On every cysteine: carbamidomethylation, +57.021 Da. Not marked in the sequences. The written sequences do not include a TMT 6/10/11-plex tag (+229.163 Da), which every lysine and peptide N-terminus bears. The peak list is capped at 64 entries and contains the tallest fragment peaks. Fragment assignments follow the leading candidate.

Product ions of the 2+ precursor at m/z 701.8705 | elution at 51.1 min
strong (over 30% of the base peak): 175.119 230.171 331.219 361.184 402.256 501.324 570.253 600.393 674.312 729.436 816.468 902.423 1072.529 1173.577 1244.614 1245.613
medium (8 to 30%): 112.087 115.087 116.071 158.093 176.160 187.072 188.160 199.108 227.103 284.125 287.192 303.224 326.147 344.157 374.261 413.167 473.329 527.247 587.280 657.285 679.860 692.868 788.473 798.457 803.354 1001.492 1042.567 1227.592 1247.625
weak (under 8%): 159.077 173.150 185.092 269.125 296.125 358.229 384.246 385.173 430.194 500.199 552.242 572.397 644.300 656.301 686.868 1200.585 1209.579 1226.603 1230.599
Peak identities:
immonium R-NH3 112.087
y1-NH3 158.093
int(EG-CO) 159.077
y1 175.119
int(SP) 185.092
int(EG) 187.072
int(PE-CO) 199.108
int(PE) 227.103
tag ion 230.171
int(PEG) 284.125
a1 303.224
b1 331.219
y3-NH3 344.157
y3 361.184
a2 374.261
b2-H2O 384.246
b2 402.256
int(PEGE) 413.167
a3 473.329
b3 501.324
y5-NH3 570.253
a4 572.397
y5 587.280
b4 600.393
y6-H2O 656.301
y6-NH3 657.285
y6 674.312
parent-H2O 2+ 692.868
b5 729.436
a6 788.473
b6-H2O 798.457
y7 803.354
b6 816.468
y8 902.423
y9 1001.492
b8 1042.567
y10 1072.529
Proposed peptide: TAVVESPEGER
Estimated probability: 0.99
Elemental formula: C56[13C]4H100N15[15N]O22; Theoretical neutral mass: 1401.7303 Da; Precursor mass error: -2.7 ppm; Share of listed intensity explained: 72%; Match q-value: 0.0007

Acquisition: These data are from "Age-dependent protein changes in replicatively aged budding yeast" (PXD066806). Sample: Saccharomyces cerevisiae. Recorded for this sample: strain: BY4743 (diploid); material: isolated nuclei. Enzyme used for proteolysis: trypsin. Spectra from Q Exactive.